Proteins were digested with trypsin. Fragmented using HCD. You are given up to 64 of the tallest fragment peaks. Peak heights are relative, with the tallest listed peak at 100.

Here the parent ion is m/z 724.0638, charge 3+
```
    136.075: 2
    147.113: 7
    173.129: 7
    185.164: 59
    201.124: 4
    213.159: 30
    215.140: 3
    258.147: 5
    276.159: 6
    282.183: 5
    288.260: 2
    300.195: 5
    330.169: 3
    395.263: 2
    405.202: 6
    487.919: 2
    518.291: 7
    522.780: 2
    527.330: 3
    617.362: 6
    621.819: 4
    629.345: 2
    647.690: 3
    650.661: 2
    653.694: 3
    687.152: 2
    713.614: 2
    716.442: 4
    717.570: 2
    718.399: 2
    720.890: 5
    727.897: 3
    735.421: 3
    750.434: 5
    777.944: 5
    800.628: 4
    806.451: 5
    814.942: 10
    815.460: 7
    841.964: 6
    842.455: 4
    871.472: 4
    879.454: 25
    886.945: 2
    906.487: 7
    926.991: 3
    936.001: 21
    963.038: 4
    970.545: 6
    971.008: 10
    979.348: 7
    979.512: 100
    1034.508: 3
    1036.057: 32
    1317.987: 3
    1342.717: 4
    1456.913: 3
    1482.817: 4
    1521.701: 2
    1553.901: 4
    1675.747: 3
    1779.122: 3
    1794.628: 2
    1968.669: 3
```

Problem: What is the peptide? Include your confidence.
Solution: VLSLEEDVLRYHVVLEEK
Estimated confidence: 0.99

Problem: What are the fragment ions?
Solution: [(136.075, "immonium Y"), (147.113, "y1"), (173.129, "internal-LS-CO"), (185.164, "a2"), (201.124, "internal-LS"), (213.159, "b2"), (258.147, "y2-H2O"), (276.159, "y2"), (282.183, "b3-H2O"), (300.195, "b3"), (330.169, "internal-SLE"), (395.263, "b4-H2O"), (405.202, "y3"), (518.291, "y4"), (617.362, "y5"), (718.399, "prec-NH3 3+"), (727.897, "b12 2+"), (750.434, "y12 2+"), (814.942, "y13 2+"), (879.454, "y14 2+"), (926.991, "y15-H2O 2+"), (936.001, "y15 2+"), (971.008, "y16-NH3 2+"), (979.512, "y16 2+"), (1036.057, "y17 2+"), (1482.817, "y12-NH3")]

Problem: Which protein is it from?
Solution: Stabilin-2 (STAB2, Q8WWQ8), residues 1191 to 1208.